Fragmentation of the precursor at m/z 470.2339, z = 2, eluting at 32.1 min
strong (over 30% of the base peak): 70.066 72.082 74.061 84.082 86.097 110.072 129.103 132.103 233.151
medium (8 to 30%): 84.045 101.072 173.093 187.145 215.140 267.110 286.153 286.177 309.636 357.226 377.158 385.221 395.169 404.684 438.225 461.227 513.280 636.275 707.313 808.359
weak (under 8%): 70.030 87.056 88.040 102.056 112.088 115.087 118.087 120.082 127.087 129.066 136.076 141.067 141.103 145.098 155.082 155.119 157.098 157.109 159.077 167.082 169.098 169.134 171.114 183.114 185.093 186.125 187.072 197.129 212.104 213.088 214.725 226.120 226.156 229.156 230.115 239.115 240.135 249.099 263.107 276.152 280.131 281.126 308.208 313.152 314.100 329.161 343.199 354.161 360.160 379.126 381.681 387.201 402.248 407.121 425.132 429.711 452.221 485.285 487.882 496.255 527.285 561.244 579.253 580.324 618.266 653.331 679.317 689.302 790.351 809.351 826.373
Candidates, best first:
  HEQPSGATL	secure
Modifications: none
Matched intensity: 63%
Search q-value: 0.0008
Protein's organism: Homo sapiens
Annotation: 132.103 = y1 | 233.151 = y2 | 267.110 = b2 | 395.169 = b3 | 579.253 = b5 | 636.275 = b6 | 707.313 = b7 | 354.161 = b7++ | 808.359 = b8 | 404.684 = b8++ | 215.140 = y2-H2O | 286.177 = y3-H2O | 343.199 = y4-H2O | 527.285 = y6-H2O | 249.099 = b2-H2O | 377.158 = b3-H2O | 561.244 = b5-H2O | 281.126 = b5-H2O++ | 618.266 = b6-H2O | 309.636 = b6-H2O++ | 689.302 = b7-H2O | 790.351 = b8-H2O | 239.115 = a2 | 679.317 = a7 | 461.227 = parent-H2O++ | 129.066 = internal-GA | 145.098 = internal-AT-CO | 155.082 = internal-AT-H2O | 157.098 = internal-PS-CO | 167.082 = internal-PS-H2O | 173.093 = internal-AT | 185.093 = internal-PS | 212.104 = internal-GAT-H2O | 226.120 = internal-QP | 230.115 = internal-GAT | 313.152 = internal-QPS | 70.066 = imm P | 74.061 = imm T | 84.045 = imm E-H2O | 86.097 = imm L/I | 101.072 = imm Q | 102.056 = imm E | 110.072 = imm H

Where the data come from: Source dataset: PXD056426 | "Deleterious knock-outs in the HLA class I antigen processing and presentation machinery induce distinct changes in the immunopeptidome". Biological source: Homo sapiens. Recorded for this sample: strain: HAP1; material: cultured cells; extract: HLA class I immunopeptides (W6/32 immunoprecipitation). The samples were not digested with a protease. The instrument in this experiment was Q Exactive HF; ions were fragmented by HCD.